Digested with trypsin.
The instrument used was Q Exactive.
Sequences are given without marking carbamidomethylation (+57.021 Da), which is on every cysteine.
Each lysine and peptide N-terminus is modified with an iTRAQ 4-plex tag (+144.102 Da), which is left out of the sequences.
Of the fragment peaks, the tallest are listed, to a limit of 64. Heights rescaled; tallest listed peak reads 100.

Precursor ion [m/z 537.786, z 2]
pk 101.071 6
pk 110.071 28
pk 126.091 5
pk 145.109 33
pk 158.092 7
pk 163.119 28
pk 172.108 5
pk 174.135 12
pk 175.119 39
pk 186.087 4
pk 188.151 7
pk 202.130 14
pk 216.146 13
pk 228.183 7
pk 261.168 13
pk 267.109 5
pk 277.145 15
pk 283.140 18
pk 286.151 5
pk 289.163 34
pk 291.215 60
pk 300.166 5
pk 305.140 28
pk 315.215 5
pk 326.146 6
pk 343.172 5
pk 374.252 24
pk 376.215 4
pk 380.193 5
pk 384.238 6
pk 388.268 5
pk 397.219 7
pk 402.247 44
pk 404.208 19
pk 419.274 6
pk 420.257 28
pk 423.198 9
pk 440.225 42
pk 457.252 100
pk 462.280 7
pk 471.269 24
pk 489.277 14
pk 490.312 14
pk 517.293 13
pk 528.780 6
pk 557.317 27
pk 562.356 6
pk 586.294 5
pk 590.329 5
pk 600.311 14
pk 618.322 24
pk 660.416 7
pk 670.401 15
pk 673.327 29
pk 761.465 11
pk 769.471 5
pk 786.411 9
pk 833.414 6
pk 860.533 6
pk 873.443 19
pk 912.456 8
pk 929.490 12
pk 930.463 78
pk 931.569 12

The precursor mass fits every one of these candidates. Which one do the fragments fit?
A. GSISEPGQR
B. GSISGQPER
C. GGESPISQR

The answer is GSISEPGQR, option A.

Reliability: almost certain
Identified fragments: Q immonium (101.07), whole tag (145.11), y_1-NH3 (158.09), a_1 (174.14), y_1 (175.12), internal-GQ (186.09), b_1 (202.13), a_2 (261.17), internal-PGQ (283.14), y_2-NH3 (286.15), b_2 (289.16), y_3-NH3 (343.17), a_3 (374.25), b_3-H2O (384.24), b_3 (402.25), y_4-NH3 (440.23), y_4 (457.25), b_4-H2O (471.27), b_4 (489.28), parent-H2O++ (528.78), y_5 (586.29), a_5 (590.33), b_5-H2O (600.31), b_5 (618.32), y_6 (673.33), y_7 (786.41), y_8 (873.44)